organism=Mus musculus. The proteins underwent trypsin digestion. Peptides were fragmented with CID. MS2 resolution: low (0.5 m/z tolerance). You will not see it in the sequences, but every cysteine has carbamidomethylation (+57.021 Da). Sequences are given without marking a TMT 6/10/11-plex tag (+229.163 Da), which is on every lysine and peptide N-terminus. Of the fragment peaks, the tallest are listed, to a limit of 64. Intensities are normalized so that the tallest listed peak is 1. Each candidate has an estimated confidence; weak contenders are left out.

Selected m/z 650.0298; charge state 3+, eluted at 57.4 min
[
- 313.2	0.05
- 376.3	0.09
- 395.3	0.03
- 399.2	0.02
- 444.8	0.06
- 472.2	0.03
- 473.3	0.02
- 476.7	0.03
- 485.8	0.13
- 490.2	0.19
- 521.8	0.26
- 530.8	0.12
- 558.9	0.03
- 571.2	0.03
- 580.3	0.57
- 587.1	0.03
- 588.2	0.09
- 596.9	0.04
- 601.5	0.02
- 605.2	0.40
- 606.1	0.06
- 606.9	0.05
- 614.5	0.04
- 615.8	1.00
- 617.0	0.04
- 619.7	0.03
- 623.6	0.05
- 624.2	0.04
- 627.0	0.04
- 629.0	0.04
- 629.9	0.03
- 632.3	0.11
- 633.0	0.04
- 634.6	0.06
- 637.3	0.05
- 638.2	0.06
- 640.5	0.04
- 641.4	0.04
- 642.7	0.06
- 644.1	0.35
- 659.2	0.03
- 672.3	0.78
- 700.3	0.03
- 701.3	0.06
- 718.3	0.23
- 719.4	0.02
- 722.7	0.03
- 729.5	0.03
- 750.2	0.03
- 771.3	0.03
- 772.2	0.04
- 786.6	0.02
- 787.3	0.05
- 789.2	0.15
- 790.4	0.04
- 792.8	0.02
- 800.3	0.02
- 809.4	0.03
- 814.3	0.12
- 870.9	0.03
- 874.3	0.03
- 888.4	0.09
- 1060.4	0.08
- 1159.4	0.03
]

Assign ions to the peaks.
- 376.3: y1+
- 490.2: y2+
- 521.8: b9-H2O++
- 530.8: b9++
- 580.3: b10++
- 588.2: y3-NH3+
- 605.2: y3+
- 606.1: y3+ M+1
- 615.8: b11++
- 644.1: prec-H2O+++
- 659.2: b4+
- 672.3: b12++
- 700.3: y4-H2O+
- 701.3: y4-NH3+
- 718.3: y4+
- 719.4: y4+ M+1
- 771.3: y5-H2O+
- 789.2: y5+
- 790.4: y5+ M+1
- 874.3: b7+
- 888.4: y6+
- 1060.4: b9+
- 1159.4: b10+

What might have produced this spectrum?
LDNSSGASVVAIDNK - 0.99

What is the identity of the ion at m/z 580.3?
What appears at m/z 580.3 is b10++, namely the first 10 residues (LDNSSGASVV), charge 2+.

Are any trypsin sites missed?
Zero.